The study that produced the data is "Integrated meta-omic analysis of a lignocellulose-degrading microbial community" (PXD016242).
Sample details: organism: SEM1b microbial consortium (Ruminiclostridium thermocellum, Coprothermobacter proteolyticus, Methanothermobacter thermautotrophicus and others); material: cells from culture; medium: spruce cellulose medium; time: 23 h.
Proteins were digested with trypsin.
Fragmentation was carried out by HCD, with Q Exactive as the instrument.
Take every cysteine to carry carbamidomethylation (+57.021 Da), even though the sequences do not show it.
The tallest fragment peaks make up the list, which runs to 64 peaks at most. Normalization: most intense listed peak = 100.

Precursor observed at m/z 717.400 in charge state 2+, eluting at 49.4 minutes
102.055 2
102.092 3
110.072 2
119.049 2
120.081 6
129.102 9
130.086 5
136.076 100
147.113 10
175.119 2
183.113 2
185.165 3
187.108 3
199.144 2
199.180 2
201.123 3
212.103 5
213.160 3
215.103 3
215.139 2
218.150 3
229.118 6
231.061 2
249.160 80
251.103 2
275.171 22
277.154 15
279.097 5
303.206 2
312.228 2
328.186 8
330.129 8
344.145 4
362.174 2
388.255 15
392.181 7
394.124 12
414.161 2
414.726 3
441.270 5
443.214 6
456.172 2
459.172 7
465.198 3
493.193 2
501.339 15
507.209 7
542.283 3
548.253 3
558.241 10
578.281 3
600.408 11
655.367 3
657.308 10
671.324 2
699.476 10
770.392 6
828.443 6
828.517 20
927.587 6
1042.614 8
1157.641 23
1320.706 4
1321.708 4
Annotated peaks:
imm. E 102.055
y1-H2O 129.102
y1-NH3 130.086
imm. Y 136.076
y1 147.113
int(VL-CO) 185.165
int(DV-CO) 187.108
int(VV) 199.144
y2-NH3 201.123
int(VL) 213.160
int(DV) 215.103
y2 218.150
int(VE) 229.118
int(DD) 231.061
a2 249.160
int(YD-CO) 251.103
y3 275.171
b2 277.154
int(YD) 279.097
int(VVL) 312.228
int(VEV) 328.186
int(DDV) 330.129
int(DVE) 344.145
y4 388.255
b3 392.181
int(YDD) 394.124
int(EVVL) 441.270
int(DVEV) 443.214
int(DDVE) 459.172
int(YDDV) 493.193
y5 501.339
b4 507.209
y6 600.408
y7 699.476
y8 828.517
y9 927.587
y10 1042.614
y11 1157.641
y12 1320.706
y12+i 1321.708
Candidates, best first: {"LYDDVEVVLIGAK": "99%"}
Monoisotopic mass: 1432.7813 Da; Explained intensity: 84%; Protein's organism: Coprothermobacter proteolyticus; Stretches of unproven order: none